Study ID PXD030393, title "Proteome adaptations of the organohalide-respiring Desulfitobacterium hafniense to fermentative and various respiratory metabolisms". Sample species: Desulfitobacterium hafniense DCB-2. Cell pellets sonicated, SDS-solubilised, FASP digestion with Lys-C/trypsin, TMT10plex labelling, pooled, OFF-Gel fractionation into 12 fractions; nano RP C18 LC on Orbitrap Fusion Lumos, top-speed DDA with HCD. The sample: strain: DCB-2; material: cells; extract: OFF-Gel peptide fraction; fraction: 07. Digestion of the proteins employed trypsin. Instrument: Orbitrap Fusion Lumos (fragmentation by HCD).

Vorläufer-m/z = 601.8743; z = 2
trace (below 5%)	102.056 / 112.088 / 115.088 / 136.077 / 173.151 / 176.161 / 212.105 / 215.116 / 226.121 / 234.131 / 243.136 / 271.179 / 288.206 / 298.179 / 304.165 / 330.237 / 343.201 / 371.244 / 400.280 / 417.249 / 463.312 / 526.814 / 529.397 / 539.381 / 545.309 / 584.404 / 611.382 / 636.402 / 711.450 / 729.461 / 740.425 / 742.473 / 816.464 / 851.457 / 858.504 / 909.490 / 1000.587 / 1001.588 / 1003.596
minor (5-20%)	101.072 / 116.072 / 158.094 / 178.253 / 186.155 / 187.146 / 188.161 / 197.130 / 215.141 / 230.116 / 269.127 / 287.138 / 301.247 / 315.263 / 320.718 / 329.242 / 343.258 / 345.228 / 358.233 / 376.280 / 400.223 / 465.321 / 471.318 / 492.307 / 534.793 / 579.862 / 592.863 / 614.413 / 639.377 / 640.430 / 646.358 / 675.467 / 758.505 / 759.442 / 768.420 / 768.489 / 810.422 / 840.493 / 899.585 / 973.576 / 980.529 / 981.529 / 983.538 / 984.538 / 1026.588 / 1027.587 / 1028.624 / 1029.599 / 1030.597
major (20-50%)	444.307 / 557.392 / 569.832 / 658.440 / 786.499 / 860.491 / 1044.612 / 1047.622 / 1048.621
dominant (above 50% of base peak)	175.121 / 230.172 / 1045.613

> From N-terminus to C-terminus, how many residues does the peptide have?
8 residues in total.

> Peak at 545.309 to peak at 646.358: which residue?
Measured gap 101.049 versus residue mass 101.048: a match to threonine (T).

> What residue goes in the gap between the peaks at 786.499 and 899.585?
Observed 113.086, residue mass 113.084, matched to leucine or isoleucine (L/I).

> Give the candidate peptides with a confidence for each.
[+229.1629]-ITLTQLER
Confidence in the match: 99%

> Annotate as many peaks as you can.
- 230.172: whole tag
- 175.121: y(1)
- 860.491: y(7)
- 786.499: b(5)
- 444.307: b(2)
- 557.392: b(3)
- 658.440: b(4)
- 158.094: y(1)-NH3
- 343.258: b(1)
- 315.263: a(1)
- 640.430: b(4)-H2O
- 899.585: b(6)
- 768.489: b(5)-H2O
- 759.442: y(6)
- 400.223: y(3)-NH3
- 287.138: y(2)-NH3
- 758.505: a(5)
- 646.358: y(5)
- 101.072: Imm-Q
- 1028.624: b(7)
- 529.397: a(3)
- 112.088: Imm-R-NH3
- 343.201: internal LTQ
- 102.056: Imm-E
- 417.249: y(3)
- 539.381: b(3)-H2O
- 545.309: y(4)
- 304.165: y(2)

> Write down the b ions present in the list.
b1, b2, b3, b4, b5, b6 and b7.

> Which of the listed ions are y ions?
y1, y2, y3, y4, y5, y6 and y7.

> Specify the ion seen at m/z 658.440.
m/z 658.440: b(4), the first 4 residues (ITLT), charge 1+.